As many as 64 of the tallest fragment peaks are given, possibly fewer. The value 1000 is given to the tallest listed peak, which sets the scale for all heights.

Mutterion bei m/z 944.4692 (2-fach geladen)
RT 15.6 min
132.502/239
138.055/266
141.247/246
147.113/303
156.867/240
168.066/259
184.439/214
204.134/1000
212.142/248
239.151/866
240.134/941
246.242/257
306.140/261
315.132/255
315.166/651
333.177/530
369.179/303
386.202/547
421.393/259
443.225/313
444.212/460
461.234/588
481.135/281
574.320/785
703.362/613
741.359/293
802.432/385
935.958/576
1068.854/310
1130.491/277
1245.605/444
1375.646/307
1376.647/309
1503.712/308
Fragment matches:
y1 +K: 147.113
y2 +G: 204.134
y3 +E: 333.177
y4 +Q: 461.234
y5 +L: 574.320
y6 +E: 703.362
y7 +V: 802.432
y11: 1245.605
b3 +QKE: 386.202
y3-H2O: 315.166
y4-H2O: 443.225
y4-NH3: 444.212
b2-H2O: 239.151
b2-NH3: 240.134
b3-NH3: 369.179
precursor-NH3(2+): 935.958
internal DAQ: 315.132
Matches:
1. QKEKEDAQEVELQEGK (prob. 99%)
Matched intensity: 68%
Cleavages seen: 9 of 15
From protein: A-kinase anchor protein 12 (AKAP12, Q02952)
Residues: 1735-1750
Measured neutral mass: 1886.924 Da
Stretches of unproven order: Q1-E3, K4-E5, D6-E9

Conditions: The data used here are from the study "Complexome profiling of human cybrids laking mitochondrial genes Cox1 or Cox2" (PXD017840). This one is from Homo sapiens. The sample: run type: fraction series; strain: 143B osteosarcoma-derived cybrid; genotype: lacking mitochondrial MT-CO2 (Cox2); extract: blue-native gel slice, in-gel tryptic digest; fraction: 30. Enzyme used for proteolysis: trypsin. MS/MS on Q Exactive, fragmentation by HCD.